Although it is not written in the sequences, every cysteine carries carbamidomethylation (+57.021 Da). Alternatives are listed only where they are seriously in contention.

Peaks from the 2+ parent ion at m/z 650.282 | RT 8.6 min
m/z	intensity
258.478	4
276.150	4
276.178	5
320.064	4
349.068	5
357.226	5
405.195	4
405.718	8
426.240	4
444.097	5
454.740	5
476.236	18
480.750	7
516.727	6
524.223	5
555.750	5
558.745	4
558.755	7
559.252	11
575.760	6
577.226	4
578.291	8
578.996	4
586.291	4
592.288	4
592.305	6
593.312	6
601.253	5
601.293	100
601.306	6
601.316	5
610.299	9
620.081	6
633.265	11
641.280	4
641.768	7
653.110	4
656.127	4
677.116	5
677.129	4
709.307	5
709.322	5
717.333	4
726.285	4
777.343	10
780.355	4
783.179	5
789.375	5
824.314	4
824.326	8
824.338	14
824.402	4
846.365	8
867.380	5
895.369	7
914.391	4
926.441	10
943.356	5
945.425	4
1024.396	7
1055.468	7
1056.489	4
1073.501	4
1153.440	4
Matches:
1. LRSS(ph)NADAEEK (0.75)
2. LRS(ph)SNADAEEK (0.25)
The doubt is over which residue is modified.
Protein: Polyglutamine-binding protein 1 (PQBP1, O60828) | Organism: Homo sapiens
Annotated peaks for the first candidate: y2 = 276.150 | b3 = 357.226 | y3 = 405.195 | b4-H3PO4 = 426.240 | y4 = 476.236 | b4 = 524.223 | b10++ = 577.226 | precursor-H3PO4++ = 601.293 | precursor-H2O++ = 641.280 | precursor-NH3++ = 641.768 | b6 = 709.307 | b7 = 824.326 | b8 = 895.369 | b9-H3PO4 = 926.441 | y8 = 943.356 | b9 = 1024.396 | b10-H3PO4 = 1055.468 | b10 = 1153.440

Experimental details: The biological source of the sample is Homo sapiens. The sample: strain: HEK293T; material: cell lysate; extract: TiO2 phosphopeptide enrichment. The proteins had been digested by trypsin.